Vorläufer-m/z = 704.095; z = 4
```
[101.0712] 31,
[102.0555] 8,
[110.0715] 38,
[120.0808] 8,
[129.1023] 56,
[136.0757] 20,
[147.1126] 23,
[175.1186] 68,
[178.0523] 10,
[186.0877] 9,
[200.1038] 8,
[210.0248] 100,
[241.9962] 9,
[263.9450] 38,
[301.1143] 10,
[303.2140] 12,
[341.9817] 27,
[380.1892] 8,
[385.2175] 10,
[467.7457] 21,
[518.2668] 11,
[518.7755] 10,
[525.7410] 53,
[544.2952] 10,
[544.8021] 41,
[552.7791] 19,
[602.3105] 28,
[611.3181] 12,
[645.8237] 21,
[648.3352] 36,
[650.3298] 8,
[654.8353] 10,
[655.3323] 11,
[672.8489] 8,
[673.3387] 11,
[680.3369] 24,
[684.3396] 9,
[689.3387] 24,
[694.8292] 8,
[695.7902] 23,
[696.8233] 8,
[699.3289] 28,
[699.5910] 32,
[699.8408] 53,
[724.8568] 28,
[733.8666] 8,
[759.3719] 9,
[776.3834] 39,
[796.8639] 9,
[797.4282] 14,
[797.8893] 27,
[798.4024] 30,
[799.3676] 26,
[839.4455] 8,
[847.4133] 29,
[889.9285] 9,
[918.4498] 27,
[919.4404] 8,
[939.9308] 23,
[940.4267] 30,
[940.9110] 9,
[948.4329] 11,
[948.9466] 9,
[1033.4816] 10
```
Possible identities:
  RLDQGNLHTSVSSAQGQDAAQSEEKR at M+1: likely, 80%
  RLDQGNLHTSVSSAQGQ[Deamidated]DAAQSEEKR: long shot, 5%
From protein: Cornulin (CRNN, Q9UBG3)
Fragment ions, assuming the first: imm(Q) = 101.0712, imm(E) = 102.0555, imm(H) = 110.0715, y1 = 175.1186, QG internal = 186.0877, AQ internal = 200.1038, DQG internal = 301.1143, y2 = 303.2140, y6-NH3^2 = 380.1892, b3 = 385.2175, b8^2 = 467.7457, b9^2 = 518.2668, b10-H2O^2 = 552.7791, b11-H2O^2 = 602.3105, b11^2 = 611.3181, b12-H2O^2 = 645.8237, y5 = 648.3352, b12^2 = 654.8353, b12^2 13C = 655.3323, b6 = 684.3396, b13-H2O^2 = 689.3387, p-H2O^4 = 699.3289, p-NH3^4 = 699.5910, p-NH3^4 13C = 699.8408, b14-H2O^2 = 724.8568, b14^2 = 733.8666, y6-NH3 = 759.3719, y6 = 776.3834, b7 = 797.4282, b15^2 = 797.8893, y7 = 847.4133, y8 = 918.4498, y18^2 = 939.9308, y18^2 13C = 940.4267, y9 = 1033.4816

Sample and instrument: Source species: Homo sapiens. Experimental condition: strain: primary erythroid progenitor (CFU-E) cells; material: whole cell lysate; clinical group: healthy donor; treatment: unstimulated, growth factor deprived; method: label-free LC-MS/MS, Q Exactive. Fragmentation technique: HCD.